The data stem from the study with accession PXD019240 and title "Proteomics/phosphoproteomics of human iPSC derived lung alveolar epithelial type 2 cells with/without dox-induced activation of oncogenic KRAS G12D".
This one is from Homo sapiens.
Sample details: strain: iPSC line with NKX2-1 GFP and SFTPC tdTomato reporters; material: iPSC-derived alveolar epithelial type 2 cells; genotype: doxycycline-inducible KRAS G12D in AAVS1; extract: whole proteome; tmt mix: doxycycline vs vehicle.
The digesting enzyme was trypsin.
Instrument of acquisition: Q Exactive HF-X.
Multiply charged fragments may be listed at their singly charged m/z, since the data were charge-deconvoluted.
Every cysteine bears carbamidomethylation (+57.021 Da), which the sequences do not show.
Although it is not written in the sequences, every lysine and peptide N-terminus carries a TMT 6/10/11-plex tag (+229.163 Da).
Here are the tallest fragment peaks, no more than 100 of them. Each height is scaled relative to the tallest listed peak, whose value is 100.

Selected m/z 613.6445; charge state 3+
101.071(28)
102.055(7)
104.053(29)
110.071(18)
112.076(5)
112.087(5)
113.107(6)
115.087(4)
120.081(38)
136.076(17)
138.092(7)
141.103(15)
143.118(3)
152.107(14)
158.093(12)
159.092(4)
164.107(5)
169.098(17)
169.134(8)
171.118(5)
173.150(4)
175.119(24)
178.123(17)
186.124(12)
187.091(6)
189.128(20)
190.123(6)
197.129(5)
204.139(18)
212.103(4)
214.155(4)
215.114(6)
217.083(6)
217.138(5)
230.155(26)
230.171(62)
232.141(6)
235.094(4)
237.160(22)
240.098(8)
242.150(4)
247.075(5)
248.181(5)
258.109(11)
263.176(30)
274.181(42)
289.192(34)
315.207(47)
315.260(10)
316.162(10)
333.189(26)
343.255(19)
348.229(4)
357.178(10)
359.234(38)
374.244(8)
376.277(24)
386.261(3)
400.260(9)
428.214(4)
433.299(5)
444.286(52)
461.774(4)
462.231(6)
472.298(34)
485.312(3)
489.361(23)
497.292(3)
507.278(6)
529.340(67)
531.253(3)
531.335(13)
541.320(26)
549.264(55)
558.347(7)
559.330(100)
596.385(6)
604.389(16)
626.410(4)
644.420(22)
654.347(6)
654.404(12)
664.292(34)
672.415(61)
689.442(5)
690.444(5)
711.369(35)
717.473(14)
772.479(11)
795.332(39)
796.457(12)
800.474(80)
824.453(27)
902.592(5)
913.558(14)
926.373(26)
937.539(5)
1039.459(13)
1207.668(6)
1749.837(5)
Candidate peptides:
1) IESIQLMMDSETGR (very strong)
Mods: only the fixed ones; Theoretical neutral mass: 1837.9117 Da; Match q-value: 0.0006; Protein: RNA-binding protein 39 (RBM39, Q14498); Organism: Homo sapiens; Neutral mass: 1837.912 Da; Residues whose order the peaks leave open: none
Peak annotations: 175.119 (y(1)), 232.141 (y(2)), 333.189 (y(3)), 462.231 (y(4)), 549.264 (y(5)), 664.292 (y(6)), 795.332 (y(7)), 926.373 (y(8)), 1039.459 (y(9)), 343.255 (b(1)), 472.298 (b(2)), 559.330 (b(3)), 672.415 (b(4)), 800.474 (b(5)), 913.558 (b(6)), 158.093 (y(1)-NH3), 215.114 (y(2)-NH3), 316.162 (y(3)-NH3), 531.253 (y(5)-H2O), 541.320 (b(3)-H2O), 654.404 (b(4)-H2O), 315.260 (a(1)), 531.335 (a(3)), 644.420 (a(4)), 772.479 (a(5)), 101.071 (immonium Q), 102.055 (immonium E), 104.053 (immonium M), 112.087 (immonium R-NH3), 230.171 (intact tag)